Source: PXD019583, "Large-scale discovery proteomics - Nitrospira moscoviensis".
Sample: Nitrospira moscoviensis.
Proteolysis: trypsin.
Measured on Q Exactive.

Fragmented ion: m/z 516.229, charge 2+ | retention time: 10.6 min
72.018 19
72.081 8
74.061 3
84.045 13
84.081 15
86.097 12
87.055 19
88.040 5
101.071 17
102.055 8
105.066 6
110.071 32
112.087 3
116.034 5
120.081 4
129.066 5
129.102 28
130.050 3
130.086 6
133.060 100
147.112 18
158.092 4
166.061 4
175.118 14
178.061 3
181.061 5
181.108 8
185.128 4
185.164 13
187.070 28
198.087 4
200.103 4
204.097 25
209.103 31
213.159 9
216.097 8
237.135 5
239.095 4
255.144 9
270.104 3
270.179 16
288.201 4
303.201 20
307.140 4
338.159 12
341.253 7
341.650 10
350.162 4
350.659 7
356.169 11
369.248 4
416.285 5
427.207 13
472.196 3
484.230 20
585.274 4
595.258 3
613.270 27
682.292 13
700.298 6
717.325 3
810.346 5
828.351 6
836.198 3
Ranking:
1) HAFAGESQAN 99%
Mods: none
Molecular formula: C43H62N14O16
Calculated monoisotopic mass: 1030.4468 Da
Cleavages seen: 8 of 9
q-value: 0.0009
Protein match: Rubrerythrin (rbr, A0A0K2GJA4)
Residues: 16-25
Observed mass: 1030.443 Da
Order not fixed by the main ion series: H1-A2
Peak assignments: immonium E-H2O = 84.045 | immonium N = 87.055 | immonium Q = 101.071 | immonium E = 102.055 | immonium H = 110.071 | y(1)-NH3 = 116.034 | immonium F = 120.081 | int(AG) = 129.066 | y(1) = 133.060 | a(2) = 181.108 | y(2)-NH3 = 187.070 | int(SQ-H2O) = 198.087 | int(QA) = 200.103 | y(2) = 204.097 | b(2) = 209.103 | int(SQ) = 216.097 | b(6)++ = 307.140 | b(3)-H2O = 338.159 | b(7)-H2O++ = 341.650 | b(7)++ = 350.659 | b(3) = 356.169 | b(4) = 427.207 | b(5) = 484.230 | a(6) = 585.274 | b(6)-H2O = 595.258 | b(6) = 613.270 | b(7)-H2O = 682.292 | b(7) = 700.298 | b(8)-H2O = 810.346 | b(8) = 828.351